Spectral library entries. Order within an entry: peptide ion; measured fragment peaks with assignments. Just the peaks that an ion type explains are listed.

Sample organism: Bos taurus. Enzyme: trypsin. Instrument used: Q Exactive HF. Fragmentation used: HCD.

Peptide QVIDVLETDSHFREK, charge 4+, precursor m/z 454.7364
147.112 : 0.27 y_1+
200.138 : 0.62 a_2+
201.123 : 0.19 int(ID-CO)
210.123 : 0.18 b_2-H2O+
211.107 : 0.11 b_2-NH3+
215.138 : 0.26 int(LE-CO)
217.079 : 0.12 int(TD)
228.134 : 0.60 b_2+
229.118 : 0.58 int(ID)
243.133 : 0.13 int(LE)
258.144 : 0.15 y_2-H2O+
323.208 : 0.17 b_3-H2O+
324.192 : 0.22 b_3-NH3+
328.184 : 0.20 int(VID)
341.217 : 0.16 b_3+
402.212 : 0.53 y_6++
432.255 : 0.27 y_3+
438.235 : 1.00 b_4-H2O+
439.221 : 0.51 b_4-NH3+
510.248 : 0.39 y_8++
527.320 : 0.15 a_5+
537.301 : 0.33 b_5-H2O+
555.312 : 0.80 b_5+
565.767 : 0.56 y_9-H2O++
574.768 : 0.33 y_9++
579.325 : 0.64 y_4+
716.382 : 0.27 y_5+
803.417 : 0.28 y_6+
918.440 : 0.16 y_7+
1019.481 : 0.17 y_8+
Confidence: 99%

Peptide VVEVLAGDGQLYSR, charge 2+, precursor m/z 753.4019
171.149 : 0.59 a_2+
175.119 : 0.16 y_1+
185.128 : 0.05 int(LA)
185.164 : 0.06 int(VL-CO)
199.144 : 0.60 b_2+
201.124 : 0.14 int(VE-CO)
211.108 : 0.05 int(VE-H2O)
213.159 : 0.08 int(VL)
229.118 : 0.24 int(VE)
262.151 : 0.17 y_2+
284.198 : 0.04 int(VLA)
300.192 : 0.05 a_3+
324.191 : 0.05 int(EVL-H2O)
328.187 : 0.97 b_3+
342.204 : 0.09 int(EVL)
399.261 : 0.10 a_4+
413.236 : 0.07 int(EVLA)
425.216 : 0.14 y_3+
427.254 : 0.34 b_4+
441.271 : 0.22 int(VEVL)
538.301 : 0.11 y_4+
540.342 : 0.05 b_5+
666.358 : 0.06 y_5+
723.379 : 0.66 y_6+
838.404 : 0.13 y_7+
895.426 : 0.96 y_8+
966.464 : 1.00 y_9+
1079.547 : 0.59 y_10+
1178.620 : 0.23 y_11+
1307.659 : 0.19 y_12+
Confidence: 99%